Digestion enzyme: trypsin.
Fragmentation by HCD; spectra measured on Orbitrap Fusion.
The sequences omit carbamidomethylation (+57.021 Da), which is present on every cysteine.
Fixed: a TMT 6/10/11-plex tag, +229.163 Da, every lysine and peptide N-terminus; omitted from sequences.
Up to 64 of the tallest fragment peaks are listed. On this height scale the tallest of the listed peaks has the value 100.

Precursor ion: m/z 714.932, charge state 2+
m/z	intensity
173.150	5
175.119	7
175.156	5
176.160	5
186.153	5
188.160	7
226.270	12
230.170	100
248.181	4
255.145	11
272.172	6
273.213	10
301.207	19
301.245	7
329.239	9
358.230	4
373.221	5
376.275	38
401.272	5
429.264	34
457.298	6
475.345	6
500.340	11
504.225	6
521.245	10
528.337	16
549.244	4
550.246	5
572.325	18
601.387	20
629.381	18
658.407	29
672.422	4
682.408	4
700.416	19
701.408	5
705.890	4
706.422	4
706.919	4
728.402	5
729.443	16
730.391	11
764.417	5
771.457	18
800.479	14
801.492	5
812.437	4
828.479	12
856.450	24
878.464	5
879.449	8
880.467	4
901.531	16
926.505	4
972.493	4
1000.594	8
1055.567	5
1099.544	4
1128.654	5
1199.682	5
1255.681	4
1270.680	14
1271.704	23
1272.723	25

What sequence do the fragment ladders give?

The neutral mass of the precursor (m/z 714.932, 2+) is 1427.849 Da.

y ladder as read from the C-terminus, with water plus a proton (19.018) as the base:
y1 376.275: +357.257 = K(+229.16)
y3 601.387: +225.112 = tentatively P + Q, order unknown
y4 658.407: +57.020 = G
y5 729.443: +71.036 = A
y6 800.479: +71.036 = A
y7 901.531: +101.052 = T
y8 1000.594: +99.063 = V
y9 1128.654: +128.060 = Q
Going from the last y ion to the whole peptide (MH+): 300.20 = A with the terminal +229.16

b ions read from the N-terminal end; the starting point is a proton (1.007):
b1 301.207: +300.200 = A with the terminal +229.16
b2 429.264: +128.057 = Q
b3 528.337: +99.073 = V
b4 629.381: +101.044 = T
b5 700.416: +71.035 = A
b6 771.457: +71.041 = A
b7 828.479: +57.022 = G
What is left from the last b ion to MH+ less water: 582.37 = a gap, left open

That gives AQVTAAG[225.112 Da]K; these steps do not settle the rest.

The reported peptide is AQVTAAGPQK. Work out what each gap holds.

225.112 Da is PQ, whose residues add up to 225.111.
The whole peptide comes to 1427.850 Da, against 1427.849 measured.

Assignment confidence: near certain
Peak assignments:
376.275,y1+
601.387,y3+
658.407,y4+
729.443,y5+
800.479,y6+
901.531,y7+
1000.594,y8+
1128.654,y9+
301.207,b1+
429.264,b2+
528.337,b3+
629.381,b4+
700.416,b5+
771.457,b6+
828.479,b7+
682.408,b5-H2O+
273.213,a1+
401.272,a2+
500.340,a3+
672.422,a5+
706.422,parent-NH3++
230.170,intact tag
706.919,parent-NH3++ 13C